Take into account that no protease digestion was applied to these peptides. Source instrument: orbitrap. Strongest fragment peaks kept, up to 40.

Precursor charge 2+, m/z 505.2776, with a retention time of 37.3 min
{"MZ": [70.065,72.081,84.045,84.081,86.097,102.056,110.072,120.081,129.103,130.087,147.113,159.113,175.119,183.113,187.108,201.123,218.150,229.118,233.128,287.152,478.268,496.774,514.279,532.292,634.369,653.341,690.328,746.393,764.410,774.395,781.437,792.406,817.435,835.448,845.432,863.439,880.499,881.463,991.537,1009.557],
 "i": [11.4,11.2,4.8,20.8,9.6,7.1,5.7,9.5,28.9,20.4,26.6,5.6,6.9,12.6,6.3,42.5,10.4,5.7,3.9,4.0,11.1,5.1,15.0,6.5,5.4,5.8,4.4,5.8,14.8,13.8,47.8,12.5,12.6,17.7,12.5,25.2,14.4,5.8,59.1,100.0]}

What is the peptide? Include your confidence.
EVFRPYAK
Posterior probability: 99%

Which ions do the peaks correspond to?
147.113 y1+, 218.150 y2+, 478.268 y4+, 634.369 y5+, 781.437 y6+, 880.499 y7+, 229.118 b2+, 532.292 b4+, 792.406 b6+, 863.439 b7+, 129.103 y1-H2O+, 130.087 y1-NH3+, 764.410 y6-NH3+, 514.279 b4-H2O+, 774.395 b6-H2O+, 845.432 b7-H2O+, 102.056 a1+, 201.123 a2+, 835.448 a7+, 70.065 imm(P), 72.081 imm(V), 84.045 imm(E-H2O), 84.081 imm(K-NH3), 120.081 imm(F)

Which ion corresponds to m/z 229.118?
Identity of m/z 229.118: b2+ - the first 2 residues (EV), charge 1+.